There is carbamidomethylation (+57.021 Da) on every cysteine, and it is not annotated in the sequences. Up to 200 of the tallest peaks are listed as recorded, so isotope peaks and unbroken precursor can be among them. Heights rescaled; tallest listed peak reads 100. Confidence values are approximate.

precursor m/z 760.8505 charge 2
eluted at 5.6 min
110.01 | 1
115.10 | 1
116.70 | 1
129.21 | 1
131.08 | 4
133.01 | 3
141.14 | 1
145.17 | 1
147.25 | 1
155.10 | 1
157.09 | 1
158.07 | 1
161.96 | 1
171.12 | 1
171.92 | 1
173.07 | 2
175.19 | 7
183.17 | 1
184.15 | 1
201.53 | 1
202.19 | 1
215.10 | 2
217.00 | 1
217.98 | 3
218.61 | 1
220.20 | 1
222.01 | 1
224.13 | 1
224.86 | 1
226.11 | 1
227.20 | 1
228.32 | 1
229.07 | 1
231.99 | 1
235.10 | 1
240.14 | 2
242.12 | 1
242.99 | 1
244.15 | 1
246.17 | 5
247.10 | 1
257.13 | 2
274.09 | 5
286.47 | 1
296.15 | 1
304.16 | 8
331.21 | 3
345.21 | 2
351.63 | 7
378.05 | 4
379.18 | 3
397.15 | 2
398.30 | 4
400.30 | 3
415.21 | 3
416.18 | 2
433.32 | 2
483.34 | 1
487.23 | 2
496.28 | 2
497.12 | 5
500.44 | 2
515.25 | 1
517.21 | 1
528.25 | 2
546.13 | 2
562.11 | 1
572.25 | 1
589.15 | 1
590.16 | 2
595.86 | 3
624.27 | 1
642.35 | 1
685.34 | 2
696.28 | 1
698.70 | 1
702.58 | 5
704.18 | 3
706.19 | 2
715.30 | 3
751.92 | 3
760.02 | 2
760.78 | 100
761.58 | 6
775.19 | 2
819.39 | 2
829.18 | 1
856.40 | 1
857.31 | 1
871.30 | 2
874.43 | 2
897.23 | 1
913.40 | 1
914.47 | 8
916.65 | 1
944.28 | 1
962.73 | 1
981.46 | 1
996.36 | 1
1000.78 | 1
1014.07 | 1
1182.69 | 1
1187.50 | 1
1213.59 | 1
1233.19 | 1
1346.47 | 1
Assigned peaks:
mz,ion
175.19,y1 +R
304.16,y2 +E
433.32,y3 +E
589.15,y4 +R
702.58,y5 +L
874.43,y7 +GD
595.86,y10 2+ +CVG
624.27,y11 2+ +G
274.09,b2 +LC
331.21,b3 +G
590.16,b5 +CV
704.18,b7 +GG
819.39,b8 +D
1346.47,b12
157.09,y1-H2O
685.34,y5-NH3
856.40,y7-H2O
913.40,y8-H2O
246.17,a2
751.92,precursor-H2O 2+
Hits:
* LCGCVGGDLREER, 98%
Modifications: only the fixed ones
Formula: C59H101N21O22S2
Calculated monoisotopic mass: 1519.6871 Da
Matched intensity: 20%
Bond coverage: 10 of 12
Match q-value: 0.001
Precursor neutral mass: 1519.686 Da
Residues whose order the peaks leave open: L1-C2, C4-V5

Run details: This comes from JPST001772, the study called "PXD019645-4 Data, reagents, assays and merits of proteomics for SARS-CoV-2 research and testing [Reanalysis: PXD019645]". The digest was prepared with trypsin. Spectrometer: Orbitrap Fusion Lumos. Fragment tolerance: 0.5 m/z.